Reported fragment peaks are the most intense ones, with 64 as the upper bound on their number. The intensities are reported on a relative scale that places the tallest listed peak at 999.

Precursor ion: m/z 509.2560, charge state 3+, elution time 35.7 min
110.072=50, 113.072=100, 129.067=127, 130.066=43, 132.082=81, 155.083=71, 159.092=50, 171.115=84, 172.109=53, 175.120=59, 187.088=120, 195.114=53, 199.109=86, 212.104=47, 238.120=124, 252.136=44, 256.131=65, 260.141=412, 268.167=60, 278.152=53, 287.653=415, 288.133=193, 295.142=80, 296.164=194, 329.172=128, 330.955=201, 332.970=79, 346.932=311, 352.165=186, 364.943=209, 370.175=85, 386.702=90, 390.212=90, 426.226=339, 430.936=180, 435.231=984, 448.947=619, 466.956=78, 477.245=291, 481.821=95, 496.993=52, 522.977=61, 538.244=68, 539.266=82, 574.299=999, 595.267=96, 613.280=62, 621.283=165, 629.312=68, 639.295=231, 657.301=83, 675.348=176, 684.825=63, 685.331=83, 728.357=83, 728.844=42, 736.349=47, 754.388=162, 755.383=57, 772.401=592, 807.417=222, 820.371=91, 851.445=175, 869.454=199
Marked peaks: {"int GP": 155.083, "imm(W)": 159.092, "int TP-28": 171.115, "y1": 175.120, "int PP": 195.114, "int TP": 199.109, "int GGP": 212.104, "int PGT-18": 238.120, "int PGT": 256.131, "a2": 260.141, "int TPP-18": 278.152, "y6^2": 287.653, "b2": 288.133, "int TPP": 296.164, "y7-18^2": 329.172, "y8^2": 386.702, "y4": 390.212, "y9-18^2": 426.226, "y9^2": 435.231, "y5": 477.245, "b6-18": 538.244, "y6": 574.299, "a7": 629.312, "b7-18": 639.295, "b7": 657.301, "y7": 675.348, "b8-18": 736.349, "y8-18": 754.388, "y8": 772.401, "y9-18": 851.445, "y9": 869.454}
Candidate: TWGGPGTPPTPSGTGR
Confidence in the match: firm
Also possible: none found
Elemental formula: C66H100N20O22
Calculated mass: 1524.7321 Da
Mass error: +9.2 ppm
Explained intensity: 63%
Protein: Sesquipedalian-2 (PHETA2, Q6ICB4)
Protein's organism: Homo sapiens

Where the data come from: The sample analysed here came from Homo sapiens. Protease used: trypsin. Peptide fragmentation: HCD.